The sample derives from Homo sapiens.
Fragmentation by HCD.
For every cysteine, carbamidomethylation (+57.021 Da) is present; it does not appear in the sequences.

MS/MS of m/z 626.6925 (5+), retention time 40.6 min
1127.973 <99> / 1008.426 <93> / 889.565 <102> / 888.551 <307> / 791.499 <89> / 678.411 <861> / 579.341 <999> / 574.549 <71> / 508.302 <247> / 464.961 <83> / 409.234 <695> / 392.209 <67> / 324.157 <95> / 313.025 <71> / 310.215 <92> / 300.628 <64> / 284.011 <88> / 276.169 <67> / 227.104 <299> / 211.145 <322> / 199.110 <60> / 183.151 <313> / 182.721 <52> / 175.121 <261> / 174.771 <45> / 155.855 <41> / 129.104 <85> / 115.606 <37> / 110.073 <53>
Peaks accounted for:
175.121: y1
409.234: y3
508.302: y4
579.341: y5
678.411: y6
791.499: y7
888.551: y8
392.209: y3-NH3
211.145: b2-NH3
199.110: int PE-CO
227.104: int PE
310.215: int PLV
324.157: int PEP
110.073: immonium H
Best candidate: KVNNPDHSTYHDFDDDDPEPLVAVPHR - 0.90
Modifications: none | Formula: C136H197N39O47 | Calculated monoisotopic mass: 3128.4224 Da | Matched intensity: 77% | Order not shown by the fragments: K1-E19, P25-H26